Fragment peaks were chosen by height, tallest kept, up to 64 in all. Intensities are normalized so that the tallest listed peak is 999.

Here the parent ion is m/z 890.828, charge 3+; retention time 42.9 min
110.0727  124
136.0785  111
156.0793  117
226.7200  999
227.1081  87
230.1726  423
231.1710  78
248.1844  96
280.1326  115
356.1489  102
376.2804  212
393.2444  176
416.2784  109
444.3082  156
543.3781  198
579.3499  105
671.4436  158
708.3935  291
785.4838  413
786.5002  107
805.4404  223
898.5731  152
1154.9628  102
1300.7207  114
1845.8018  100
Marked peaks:
  110.0727 imm(H)
  156.0793 y1
  230.1726 whole tag
  356.1489 int(PEE)
  444.3082 b2
  543.3781 b3
  671.4436 b4
  785.4838 b5
  786.5002 b5 iso1
  898.5731 b6
Leading candidate: [+229.1629]-TLVQNLLDSSAPEELPNHLTLH
Est. probability: 0.90
Chemical formula: C115[13C]4H193N30[15N]O38
Bond coverage: 6 of 21
Organism: Arabidopsis thaliana
Order taken from the database: T1-L2, L7-L21

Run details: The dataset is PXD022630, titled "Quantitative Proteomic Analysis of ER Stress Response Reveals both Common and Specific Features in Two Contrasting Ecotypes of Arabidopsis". Taxonomy: Arabidopsis thaliana. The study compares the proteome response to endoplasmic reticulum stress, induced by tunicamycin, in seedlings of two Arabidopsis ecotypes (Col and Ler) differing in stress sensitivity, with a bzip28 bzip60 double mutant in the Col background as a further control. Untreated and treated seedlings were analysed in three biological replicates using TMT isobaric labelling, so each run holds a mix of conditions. The proteins were cleaved with trypsin. These are HCD spectra acquired on Q Exactive.